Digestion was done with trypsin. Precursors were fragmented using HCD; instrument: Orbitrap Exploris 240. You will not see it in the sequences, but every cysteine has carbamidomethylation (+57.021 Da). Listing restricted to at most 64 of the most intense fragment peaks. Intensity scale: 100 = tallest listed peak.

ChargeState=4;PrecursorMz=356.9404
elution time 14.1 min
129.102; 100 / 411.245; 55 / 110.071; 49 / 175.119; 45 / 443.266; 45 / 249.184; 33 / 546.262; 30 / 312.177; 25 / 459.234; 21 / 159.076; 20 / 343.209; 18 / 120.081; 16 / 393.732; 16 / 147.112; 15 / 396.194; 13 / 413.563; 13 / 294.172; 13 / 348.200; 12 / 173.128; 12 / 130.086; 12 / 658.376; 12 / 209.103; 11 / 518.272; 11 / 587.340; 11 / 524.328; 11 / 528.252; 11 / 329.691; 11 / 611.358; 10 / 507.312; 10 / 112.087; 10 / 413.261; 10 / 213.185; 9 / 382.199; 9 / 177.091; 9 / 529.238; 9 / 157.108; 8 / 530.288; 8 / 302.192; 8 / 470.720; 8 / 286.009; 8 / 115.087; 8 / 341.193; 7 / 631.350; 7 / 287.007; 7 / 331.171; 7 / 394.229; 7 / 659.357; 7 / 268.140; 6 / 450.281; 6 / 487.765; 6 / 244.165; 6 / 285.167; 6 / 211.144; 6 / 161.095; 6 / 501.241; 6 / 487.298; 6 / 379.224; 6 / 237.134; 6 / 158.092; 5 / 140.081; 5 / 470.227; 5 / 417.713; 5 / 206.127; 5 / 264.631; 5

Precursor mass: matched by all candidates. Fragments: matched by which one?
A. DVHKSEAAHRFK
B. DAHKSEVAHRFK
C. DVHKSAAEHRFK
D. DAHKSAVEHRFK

(B)

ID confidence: 0.99
Annotation: 147.112 is y1 | 450.281 is y3 | 587.340 is y4 | 294.172 is y4++ | 658.376 is y5 | 329.691 is y5++ | 379.224 is y6++ | 413.563 is y10+++ | 129.102 is y1-H2O | 130.086 is y1-NH3 | 159.076 is a2 | 110.071 is immonium H | 112.087 is immonium R-NH3 | 120.081 is immonium F